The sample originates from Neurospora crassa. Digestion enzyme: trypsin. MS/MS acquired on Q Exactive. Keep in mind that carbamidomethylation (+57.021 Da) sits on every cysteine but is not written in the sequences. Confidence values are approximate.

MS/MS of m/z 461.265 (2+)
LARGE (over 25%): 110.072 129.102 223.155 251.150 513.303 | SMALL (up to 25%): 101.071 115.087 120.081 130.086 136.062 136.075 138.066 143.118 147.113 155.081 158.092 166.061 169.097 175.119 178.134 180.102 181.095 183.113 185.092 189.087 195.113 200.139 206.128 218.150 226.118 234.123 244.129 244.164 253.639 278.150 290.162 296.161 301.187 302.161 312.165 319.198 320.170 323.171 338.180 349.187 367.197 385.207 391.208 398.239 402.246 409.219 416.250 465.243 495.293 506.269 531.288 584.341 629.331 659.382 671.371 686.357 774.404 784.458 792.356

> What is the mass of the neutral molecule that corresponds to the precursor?
The expression (m/z − 1.00728) × 2 evaluates to 920.515 Da.

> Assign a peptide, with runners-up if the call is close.
HLSAPPTAK (90%)

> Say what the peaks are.
147.113 [y1], 218.150 [y2], 319.198 [y3], 416.250 [y4], 513.303 [y5], 584.341 [y6], 671.371 [y7], 784.458 [y8], 251.150 [b2], 338.180 [b3], 409.219 [b4], 506.269 [b5], 253.639 [b5^2], 302.161 [b6^2], 129.102 [y1-H2O], 130.086 [y1-NH3], 200.139 [y2-H2O], 301.187 [y3-H2O], 398.239 [y4-H2O], 495.293 [y5-H2O], 320.170 [b3-H2O], 391.208 [b4-H2O], 686.357 [b7-H2O], 223.155 [a2], 169.097 [int(AP)], 195.113 [int(PP)], 278.150 [int(PPT-H2O)], 296.161 [int(PPT)], 367.197 [int(APPT)], 110.072 [immonium H]

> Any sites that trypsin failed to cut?
There are none.

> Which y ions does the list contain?
y1, y2, y3, y4, y5, y6, y7 and y8.